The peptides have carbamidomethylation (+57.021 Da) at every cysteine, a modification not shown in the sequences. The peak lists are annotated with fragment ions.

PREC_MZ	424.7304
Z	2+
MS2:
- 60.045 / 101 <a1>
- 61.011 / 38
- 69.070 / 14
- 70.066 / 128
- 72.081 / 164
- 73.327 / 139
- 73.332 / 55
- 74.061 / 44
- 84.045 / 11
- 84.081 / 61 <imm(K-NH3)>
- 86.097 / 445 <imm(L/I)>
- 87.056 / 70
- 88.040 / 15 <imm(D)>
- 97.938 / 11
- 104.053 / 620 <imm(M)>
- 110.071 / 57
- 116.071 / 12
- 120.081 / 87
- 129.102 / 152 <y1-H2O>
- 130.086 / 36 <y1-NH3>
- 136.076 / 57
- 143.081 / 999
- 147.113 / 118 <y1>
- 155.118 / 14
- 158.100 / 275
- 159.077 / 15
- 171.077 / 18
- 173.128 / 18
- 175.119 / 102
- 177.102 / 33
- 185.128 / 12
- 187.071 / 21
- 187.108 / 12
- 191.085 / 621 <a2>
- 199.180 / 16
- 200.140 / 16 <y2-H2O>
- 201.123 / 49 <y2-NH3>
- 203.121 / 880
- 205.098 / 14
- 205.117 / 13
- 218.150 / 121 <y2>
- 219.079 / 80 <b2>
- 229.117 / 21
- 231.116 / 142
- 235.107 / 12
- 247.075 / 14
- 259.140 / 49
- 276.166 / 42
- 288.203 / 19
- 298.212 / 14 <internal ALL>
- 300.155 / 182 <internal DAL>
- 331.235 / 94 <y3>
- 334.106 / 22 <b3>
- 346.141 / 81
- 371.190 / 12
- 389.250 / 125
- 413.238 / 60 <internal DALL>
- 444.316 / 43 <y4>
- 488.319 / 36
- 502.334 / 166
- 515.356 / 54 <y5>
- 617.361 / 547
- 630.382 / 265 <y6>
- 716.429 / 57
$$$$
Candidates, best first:
1. SMDALLAK [confident]
Modified residues: none; Formula: C36H65N9O12S; Calculated monoisotopic mass: 847.4473 Da; Error: -1.3 ppm; Bond coverage: 6 of 7; Protein: 26S proteasome regulatory subunit RPN3 (NEMVEDRAFT_v1g233482, A7SQQ7); Position in protein: 164-171; Taxon: Nematostella vectensis; Measured neutral mass: 847.446 Da; Stretches of unproven order: S1-M2

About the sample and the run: The biological material was derived from Nematostella vectensis. Enzyme: trypsin. Instrument for these spectra: Q Exactive. Fragment peaks have been charge-reduced to 1+ wherever their charge could be determined.